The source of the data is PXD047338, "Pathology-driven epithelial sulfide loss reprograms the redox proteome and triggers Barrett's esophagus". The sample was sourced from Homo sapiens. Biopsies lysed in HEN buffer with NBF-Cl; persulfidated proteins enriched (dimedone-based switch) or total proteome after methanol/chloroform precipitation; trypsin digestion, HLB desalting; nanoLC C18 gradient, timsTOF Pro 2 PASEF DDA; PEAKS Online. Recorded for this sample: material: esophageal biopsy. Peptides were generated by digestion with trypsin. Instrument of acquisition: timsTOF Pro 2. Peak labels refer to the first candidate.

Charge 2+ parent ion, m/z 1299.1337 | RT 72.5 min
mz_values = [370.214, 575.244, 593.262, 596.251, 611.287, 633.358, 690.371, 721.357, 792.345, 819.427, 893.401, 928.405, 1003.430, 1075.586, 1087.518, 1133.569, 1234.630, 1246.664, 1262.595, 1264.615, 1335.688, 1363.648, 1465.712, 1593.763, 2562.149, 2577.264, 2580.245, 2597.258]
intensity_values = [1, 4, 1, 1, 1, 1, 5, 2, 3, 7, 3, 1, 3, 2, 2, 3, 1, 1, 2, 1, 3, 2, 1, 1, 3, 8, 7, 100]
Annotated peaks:
633.358 y7
690.371 y8 +G
819.427 y9 +E
1133.569 y12 +QSV
1234.630 y13 +T
1335.688 y14 +T
593.262 b6
792.345 b8 +QA
893.401 b9 +T
1262.595 b12 +QLQ
1363.648 b13 +T
575.244 b6-18
1003.430 b10-18
2597.258 precursor
ID: N(deam)GFSSVQATQLQTTQSVEGATGSAVK (prob. 80%)
Neutral mass: 2596.253 Da